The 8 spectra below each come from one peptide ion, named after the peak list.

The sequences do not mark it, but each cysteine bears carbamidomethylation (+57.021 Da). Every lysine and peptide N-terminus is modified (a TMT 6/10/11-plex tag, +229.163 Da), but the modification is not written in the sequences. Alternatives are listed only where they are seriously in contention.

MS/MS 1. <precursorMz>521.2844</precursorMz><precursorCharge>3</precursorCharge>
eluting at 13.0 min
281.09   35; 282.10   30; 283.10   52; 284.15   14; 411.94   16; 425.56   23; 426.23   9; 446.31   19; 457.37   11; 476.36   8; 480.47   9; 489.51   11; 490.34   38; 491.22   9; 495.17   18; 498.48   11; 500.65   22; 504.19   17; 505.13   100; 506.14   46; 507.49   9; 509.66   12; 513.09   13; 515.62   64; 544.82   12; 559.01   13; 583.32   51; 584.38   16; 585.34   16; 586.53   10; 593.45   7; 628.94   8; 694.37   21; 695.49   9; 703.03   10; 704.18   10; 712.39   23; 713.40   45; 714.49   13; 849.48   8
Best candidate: NLQQHEHSALR
Posterior probability: 0.99
Lower-ranked matches: nothing close
Annotated peaks: 515.62 = parent-H2O(3+) | 583.32 = y5 | 713.40 = b4 | 490.34 = b6(2+) | 712.39 = y6 | 694.37 = b10(2+) or y6-H2O | 446.31 = y4 | 585.34 = b3 | 584.38 = y5 13C | 714.49 = b4 13C | 559.01 = b7(2+) | 489.51 = y8(2+) | 457.37 = b2 | 628.94 = b9-H2O(2+) | 849.48 = y7 | 593.45 = b8-H2O(2+)

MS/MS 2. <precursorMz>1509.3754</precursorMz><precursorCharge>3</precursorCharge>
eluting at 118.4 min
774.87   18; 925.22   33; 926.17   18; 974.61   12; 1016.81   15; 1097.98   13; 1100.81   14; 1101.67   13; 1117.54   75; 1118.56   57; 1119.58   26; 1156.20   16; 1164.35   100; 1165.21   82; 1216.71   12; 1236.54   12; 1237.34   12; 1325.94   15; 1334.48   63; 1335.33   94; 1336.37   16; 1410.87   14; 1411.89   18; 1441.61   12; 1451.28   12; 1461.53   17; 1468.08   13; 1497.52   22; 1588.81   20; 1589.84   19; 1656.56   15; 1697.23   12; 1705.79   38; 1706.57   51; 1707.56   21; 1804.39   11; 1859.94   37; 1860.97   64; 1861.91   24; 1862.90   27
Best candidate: VEYTPYEEGLHSVDVTYDGSPVPSSPFQVPVTEGCDPSR
Posterior probability: 0.90
Lower-ranked matches: nothing close
Annotated peaks: 1164.35 = b18(2+) | 1117.54 = y10 | 1334.48 = b22(2+) | 1118.56 = y10 13C | 1705.79 = b29(2+) | 1859.94 = y17 | 925.22 = b14(2+) | 1588.81 = y14 | 1589.84 = y14 13C | 774.87 = b11(2+) | 1410.87 = b10 | 1100.81 = y21(2+) | 1216.71 = y11 | 974.61 = b15(2+)

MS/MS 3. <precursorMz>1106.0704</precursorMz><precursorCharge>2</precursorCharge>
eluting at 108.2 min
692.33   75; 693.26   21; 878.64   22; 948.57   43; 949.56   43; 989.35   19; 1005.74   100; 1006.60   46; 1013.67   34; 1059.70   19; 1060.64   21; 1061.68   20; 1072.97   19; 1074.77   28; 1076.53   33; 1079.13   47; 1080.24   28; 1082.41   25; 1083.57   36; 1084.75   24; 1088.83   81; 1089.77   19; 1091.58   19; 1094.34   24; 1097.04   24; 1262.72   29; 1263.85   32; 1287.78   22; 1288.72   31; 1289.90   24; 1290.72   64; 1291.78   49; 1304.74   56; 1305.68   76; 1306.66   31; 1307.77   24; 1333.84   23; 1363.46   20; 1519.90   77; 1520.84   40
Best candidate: FSLDGEAWQGVSEEAK
Posterior probability: 0.90
Lower-ranked matches: nothing close
Annotated peaks: 1519.90 = y12 | 692.33 = b4 | 948.57 = y7 | 1520.84 = y12 13C | 1076.53 = y8 | 1263.85 = b9 | 1262.72 = y9 | 1097.04 = parent-H2O(2+) | 1333.84 = y10 | 878.64 = b6 | 693.26 = b4 13C | 1059.70 = y8-NH3

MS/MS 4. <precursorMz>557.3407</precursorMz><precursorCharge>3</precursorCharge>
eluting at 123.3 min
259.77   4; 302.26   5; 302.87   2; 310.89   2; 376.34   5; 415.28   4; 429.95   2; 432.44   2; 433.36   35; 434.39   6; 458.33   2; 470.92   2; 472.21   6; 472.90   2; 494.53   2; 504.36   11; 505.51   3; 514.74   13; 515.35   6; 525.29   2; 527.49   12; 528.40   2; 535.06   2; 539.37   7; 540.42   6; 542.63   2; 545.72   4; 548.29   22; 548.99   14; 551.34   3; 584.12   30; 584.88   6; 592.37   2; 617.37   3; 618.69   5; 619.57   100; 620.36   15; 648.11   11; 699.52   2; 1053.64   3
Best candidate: FGYPFVIIAGK
Posterior probability: 0.99
Lower-ranked matches: nothing close
Annotated peaks: 619.57 = b9(2+) | 433.36 = y2 | 584.12 = b8(2+) | 527.49 = b7(2+) | 648.11 = b10(2+) | 504.36 = y3 | 376.34 = y1 | 617.37 = y4 | 1053.64 = b7 | 505.51 = y3 13C | 551.34 = parent-H2O(3+)

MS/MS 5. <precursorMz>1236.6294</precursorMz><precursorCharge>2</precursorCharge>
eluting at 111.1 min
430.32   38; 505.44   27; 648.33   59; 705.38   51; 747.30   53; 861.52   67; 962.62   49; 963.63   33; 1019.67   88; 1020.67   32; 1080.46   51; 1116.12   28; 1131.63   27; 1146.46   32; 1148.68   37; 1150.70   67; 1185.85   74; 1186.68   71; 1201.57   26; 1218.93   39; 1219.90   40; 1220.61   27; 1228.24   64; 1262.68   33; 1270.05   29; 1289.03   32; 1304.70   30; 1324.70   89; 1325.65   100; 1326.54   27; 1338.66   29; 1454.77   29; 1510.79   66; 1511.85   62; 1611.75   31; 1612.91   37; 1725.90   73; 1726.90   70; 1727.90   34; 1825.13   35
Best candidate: AEAFVNTWSSMGQETVEK
Posterior probability: 0.99
Lower-ranked matches: nothing close
Annotated peaks: 1324.70 = y10 | 1019.67 = y7 | 1725.90 = y13 | 1726.90 = y13 13C | 1150.70 = y8 | 861.52 = b6 | 1510.79 = y11 | 1511.85 = y11 13C | 648.33 = b4 | 705.38 = y4 | 962.62 = y6 or b7 | 430.32 = b2 | 1148.68 = b8 | 1612.91 = y12 13C | 1825.13 = y14 | 1020.67 = y7 13C | 1611.75 = y12 | 1304.70 = b10-H2O | 1220.61 = y9-NH3 | 1131.63 = b8-NH3 | 505.44 = y2

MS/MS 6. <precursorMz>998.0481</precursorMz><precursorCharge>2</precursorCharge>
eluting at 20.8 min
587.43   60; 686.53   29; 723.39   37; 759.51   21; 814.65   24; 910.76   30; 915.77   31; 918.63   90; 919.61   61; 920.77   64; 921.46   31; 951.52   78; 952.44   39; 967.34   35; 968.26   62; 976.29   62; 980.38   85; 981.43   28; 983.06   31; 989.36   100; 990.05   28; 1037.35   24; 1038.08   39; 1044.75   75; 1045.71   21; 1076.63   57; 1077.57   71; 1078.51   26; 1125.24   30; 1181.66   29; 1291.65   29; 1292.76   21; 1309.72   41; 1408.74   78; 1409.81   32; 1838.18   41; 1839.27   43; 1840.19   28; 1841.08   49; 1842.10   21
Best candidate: KVQTESSTGSVGSNR
Posterior probability: 0.90
Lower-ranked matches: nothing close
Annotated peaks: 989.36 = parent-H2O(2+) | 1408.74 = y14 | 951.52 = y10 | 1044.75 = b5 | 587.43 = b1 | 1309.72 = y13 | 952.44 = y10 13C | 1409.81 = y14 13C | 915.77 = b4 | 686.53 = b2 | 1181.66 = y12 | 1291.65 = y13-H2O | 814.65 = b3 | 1292.76 = y13-H2O 13C | 1045.71 = b5 13C | 759.51 = y8-H2O

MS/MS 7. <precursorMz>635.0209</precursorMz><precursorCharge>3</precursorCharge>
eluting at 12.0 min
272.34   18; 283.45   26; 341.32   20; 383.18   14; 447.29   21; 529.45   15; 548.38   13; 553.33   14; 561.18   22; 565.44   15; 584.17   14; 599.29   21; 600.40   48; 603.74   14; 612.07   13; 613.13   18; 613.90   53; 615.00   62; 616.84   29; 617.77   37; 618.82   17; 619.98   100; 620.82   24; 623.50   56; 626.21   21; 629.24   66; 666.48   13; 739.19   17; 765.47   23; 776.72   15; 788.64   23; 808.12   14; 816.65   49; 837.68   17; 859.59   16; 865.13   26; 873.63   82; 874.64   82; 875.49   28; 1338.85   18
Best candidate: VVTHVQSGTAEHRPR
Posterior probability: 0.99
Lower-ranked matches: nothing close
Annotated peaks: 629.24 = parent-H2O(3+) | 816.65 = b13(2+) | 283.45 = y4(2+) | 865.13 = b14(2+) | 765.47 = y6 or b5 | 447.29 = b6(2+) | 272.34 = y2 | 1338.85 = b11 | 565.44 = y4 | 529.45 = b3 | 383.18 = b5(2+) or y6(2+) | 666.48 = b4 | 548.38 = y4-NH3

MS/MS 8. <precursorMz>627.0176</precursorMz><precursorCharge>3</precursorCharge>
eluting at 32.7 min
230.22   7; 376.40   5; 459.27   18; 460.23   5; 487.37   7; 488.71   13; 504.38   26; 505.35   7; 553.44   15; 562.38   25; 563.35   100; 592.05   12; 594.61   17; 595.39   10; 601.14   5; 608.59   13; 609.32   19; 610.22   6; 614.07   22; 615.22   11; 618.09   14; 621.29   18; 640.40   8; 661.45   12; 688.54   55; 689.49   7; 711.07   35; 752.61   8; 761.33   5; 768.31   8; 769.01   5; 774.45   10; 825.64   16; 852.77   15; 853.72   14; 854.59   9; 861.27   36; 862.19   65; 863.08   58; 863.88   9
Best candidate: NDVSEEKDQK
Posterior probability: 0.99
Lower-ranked matches: nothing close
Annotated peaks: 688.54 = b8(2+) | 711.07 = y8(2+) | 504.38 = y2 | 621.29 = parent-H2O(3+) | 459.27 = b2 | 553.44 = y5(2+) | 618.09 = y6(2+) | 661.45 = y7(2+) | 774.45 = b5 | 752.61 = b9(2+) | 768.31 = y9(2+) | 230.22 = b2(2+) | 487.37 = y2-NH3 | 505.35 = y2 13C | 460.23 = b2 13C | 376.40 = y1

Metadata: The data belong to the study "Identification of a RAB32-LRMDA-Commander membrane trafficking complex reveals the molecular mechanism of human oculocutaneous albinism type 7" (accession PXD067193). The sample comes from Homo sapiens. Sample conditions: material: GFP-trap pulldown from cultured cells; treatment: GFP-trap pull-down; method: TMT 10plex, high-pH fractionated, SPS-MS3, Proteome Discoverer result file. The protease here was trypsin. Fragmentation was carried out by CID. MS2 resolution: low (0.5 m/z tolerance).